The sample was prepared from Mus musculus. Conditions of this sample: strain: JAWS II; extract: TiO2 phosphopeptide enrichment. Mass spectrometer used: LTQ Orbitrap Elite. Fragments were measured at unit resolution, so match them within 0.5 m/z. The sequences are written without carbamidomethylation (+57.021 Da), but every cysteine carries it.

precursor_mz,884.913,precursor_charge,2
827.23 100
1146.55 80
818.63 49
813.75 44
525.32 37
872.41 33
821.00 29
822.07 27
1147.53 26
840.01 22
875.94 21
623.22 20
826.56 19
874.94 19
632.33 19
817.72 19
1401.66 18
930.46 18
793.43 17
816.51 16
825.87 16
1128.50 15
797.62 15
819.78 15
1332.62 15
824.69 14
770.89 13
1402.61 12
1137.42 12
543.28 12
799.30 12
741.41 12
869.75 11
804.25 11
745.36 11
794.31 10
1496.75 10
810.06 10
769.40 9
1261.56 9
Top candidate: LRS[Phospho]ADSENALTVQER
Confidence in the match: high, 99%
Formula: C68H118N23O30P
Monoisotopic mass: 1767.8153 Da
Matched intensity: 40%
Species: Mus musculus
Precursor neutral mass: 1767.811 Da
Residues whose order the peaks leave open: L1-S3, S6-E7, T11-R15
Assignments:
mz,ion
525.32,b(5)-H3PO4
623.22,b(5)
632.33,y(5)
741.41,b(7)-H3PO4 or y(13)-H2O++
745.36,y(6)
816.51,y(7)
875.94,prec-H2O++
930.46,y(8)
1128.50,y(10)-H2O
1137.42,b(10)
1146.55,y(10)
1147.53,y(10) isotope
1261.56,y(11)
1332.62,y(12)
1401.66,y(13)-H3PO4
1402.61,y(13)-H3PO4 isotope
1496.75,b(14)-H3PO4